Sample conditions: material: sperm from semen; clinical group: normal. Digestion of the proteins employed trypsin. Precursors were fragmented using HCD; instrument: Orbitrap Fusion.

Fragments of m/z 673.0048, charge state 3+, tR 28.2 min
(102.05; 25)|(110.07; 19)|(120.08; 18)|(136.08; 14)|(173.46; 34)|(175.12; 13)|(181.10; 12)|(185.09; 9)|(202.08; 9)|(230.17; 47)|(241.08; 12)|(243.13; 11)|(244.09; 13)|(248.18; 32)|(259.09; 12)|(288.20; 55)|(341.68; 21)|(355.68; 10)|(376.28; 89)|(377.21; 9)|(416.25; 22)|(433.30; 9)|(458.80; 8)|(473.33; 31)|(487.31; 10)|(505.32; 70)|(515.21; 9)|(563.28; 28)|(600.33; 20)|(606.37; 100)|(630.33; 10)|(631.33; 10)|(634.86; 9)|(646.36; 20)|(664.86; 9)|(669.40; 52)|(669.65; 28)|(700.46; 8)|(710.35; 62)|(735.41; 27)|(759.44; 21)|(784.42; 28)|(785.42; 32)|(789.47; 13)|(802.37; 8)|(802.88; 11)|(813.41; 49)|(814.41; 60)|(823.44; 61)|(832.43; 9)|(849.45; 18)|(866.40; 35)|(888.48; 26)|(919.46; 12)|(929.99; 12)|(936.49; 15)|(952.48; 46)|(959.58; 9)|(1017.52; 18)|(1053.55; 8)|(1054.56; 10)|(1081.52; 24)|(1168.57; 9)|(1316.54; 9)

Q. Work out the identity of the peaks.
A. y1 +K(tmt) at 376.28, y2 +E at 505.32, y3 +T at 606.37, y4 +E at 735.41, y5 +N at 849.45, y6 +S at 936.49, b1 +(tmt)-M(ox) at 377.21, b2 +W at 563.28, b3 +F at 710.35, b4 +L at 823.44, b5 +E at 952.48, b6 +E at 1081.52, b7 +S at 1168.57, y2-H2O at 487.31, y5-NH3 at 832.43, y6-NH3 at 919.46, b3-CH4SO at 646.36, b4-CH4SO at 759.44, b5-CH4SO at 888.48, b6-CH4SO at 1017.52, Imm-E at 102.05, Imm-F at 120.08, intact tag at 230.17

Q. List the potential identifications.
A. (tmt)-M(ox)WFLEESNETEK(tmt)
Assignment confidence: 99%
Also possible: none close

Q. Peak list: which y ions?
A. y1, y2, y3, y4, y5 and y6.